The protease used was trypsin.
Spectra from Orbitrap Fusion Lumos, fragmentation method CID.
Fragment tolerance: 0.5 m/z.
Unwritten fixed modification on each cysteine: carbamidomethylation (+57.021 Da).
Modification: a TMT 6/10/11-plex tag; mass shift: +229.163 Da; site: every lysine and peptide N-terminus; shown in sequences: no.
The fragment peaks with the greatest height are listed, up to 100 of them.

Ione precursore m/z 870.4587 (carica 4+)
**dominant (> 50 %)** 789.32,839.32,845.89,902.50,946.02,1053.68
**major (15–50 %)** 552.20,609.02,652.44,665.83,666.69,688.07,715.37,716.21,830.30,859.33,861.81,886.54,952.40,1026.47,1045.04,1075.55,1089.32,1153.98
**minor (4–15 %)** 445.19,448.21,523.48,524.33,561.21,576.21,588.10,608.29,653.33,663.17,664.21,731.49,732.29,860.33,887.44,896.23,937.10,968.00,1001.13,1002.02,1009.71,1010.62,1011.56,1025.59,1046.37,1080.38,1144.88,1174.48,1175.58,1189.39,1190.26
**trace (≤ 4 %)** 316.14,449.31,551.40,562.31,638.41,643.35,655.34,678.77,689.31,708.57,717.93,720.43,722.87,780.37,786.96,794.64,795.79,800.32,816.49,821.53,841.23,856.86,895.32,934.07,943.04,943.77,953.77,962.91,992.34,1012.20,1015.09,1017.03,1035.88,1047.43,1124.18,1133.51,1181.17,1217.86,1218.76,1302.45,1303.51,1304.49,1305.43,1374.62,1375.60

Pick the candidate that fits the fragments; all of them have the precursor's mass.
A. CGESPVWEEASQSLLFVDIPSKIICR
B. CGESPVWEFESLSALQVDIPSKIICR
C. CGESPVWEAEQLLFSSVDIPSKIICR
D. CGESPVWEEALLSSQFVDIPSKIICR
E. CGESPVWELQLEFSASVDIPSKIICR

A, sequence CGESPVWEEASQSLLFVDIPSKIICR.

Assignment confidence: 0.99
Fragment annotation: y11^2 (789.32), y12^2 (845.89), y14^2 (946.02), y13^2 (902.50), b13^2 (839.32), y7^2 (552.20), b15^2 (952.40), b10^2 (688.07), b6 (859.33), y10^2 (715.37), b9^2 (652.44), b14-18^2 (886.54), y9^2 (665.83), b11^2 (731.49), y15^2 (1009.71), b16^2 (1025.59), y8^2 (608.29), b7^2 (523.48), b6 M+1 (860.33), b19^2 (1189.39), b4 (663.17), b8 (1174.48), b8 M+1 (1175.58), y3 (448.21), b3 (576.21), y4 (561.21), b4 M+1 (664.21), b9 (1303.51), b9 M+1 (1304.49), y19^2 (1217.86), b10 (1374.62), y4 M+1 (562.31), y3 M+1 (449.31)